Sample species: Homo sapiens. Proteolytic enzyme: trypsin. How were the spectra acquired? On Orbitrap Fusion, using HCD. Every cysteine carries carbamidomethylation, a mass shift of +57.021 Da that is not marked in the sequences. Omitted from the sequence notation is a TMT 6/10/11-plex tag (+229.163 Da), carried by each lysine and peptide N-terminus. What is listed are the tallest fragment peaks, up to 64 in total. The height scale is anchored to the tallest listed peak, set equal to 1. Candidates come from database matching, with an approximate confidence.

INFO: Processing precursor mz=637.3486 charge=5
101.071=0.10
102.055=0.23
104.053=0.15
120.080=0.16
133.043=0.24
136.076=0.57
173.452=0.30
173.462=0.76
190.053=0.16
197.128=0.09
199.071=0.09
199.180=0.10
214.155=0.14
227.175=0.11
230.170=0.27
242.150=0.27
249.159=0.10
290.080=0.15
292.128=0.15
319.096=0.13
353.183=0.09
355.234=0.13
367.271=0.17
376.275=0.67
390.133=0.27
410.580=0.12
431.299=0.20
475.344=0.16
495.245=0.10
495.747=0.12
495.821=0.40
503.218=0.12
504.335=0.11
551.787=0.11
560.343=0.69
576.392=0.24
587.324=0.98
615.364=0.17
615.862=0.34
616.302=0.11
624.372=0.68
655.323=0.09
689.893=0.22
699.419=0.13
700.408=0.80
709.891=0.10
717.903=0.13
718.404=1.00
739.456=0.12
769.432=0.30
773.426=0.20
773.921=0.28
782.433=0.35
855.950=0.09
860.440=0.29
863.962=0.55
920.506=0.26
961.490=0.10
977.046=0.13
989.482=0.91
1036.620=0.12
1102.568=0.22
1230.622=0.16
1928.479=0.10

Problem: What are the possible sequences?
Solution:
#1 LEDLCELQLLYQGMQEEQKK, 0.99

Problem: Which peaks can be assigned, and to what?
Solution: 101.071 [immonium Q], 102.055 [immonium E], 104.053 [immonium M], 133.043 [immonium C(cam)], 136.076 [immonium Y], 199.180 [int LL-CO], 214.155 [int LQ-CO], 227.175 [int LL], 230.170 [cleaved tag], 242.150 [int LQ], 290.080 [int CE], 292.128 [int YQ], 355.234 [int LQL], 367.271 [y2++], 376.275 [y1], 431.299 [y3++], 495.821 [y4++], 560.343 [y5++], 587.324 [b3], 615.364 [y6-H2O++], 615.862 [y6-NH3++], 624.372 [y6++], 689.893 [y7++], 700.408 [b4], 709.891 [y8-NH3++], 718.404 [y8++], 773.426 [y9-H2O++], 773.921 [y9-NH3++], 782.433 [y9++], 860.440 [b5], 863.962 [y10++], 920.506 [y11++], 961.490 [a6], 977.046 [y12++], 989.482 [b6], 1102.568 [b7], 1230.622 [b8]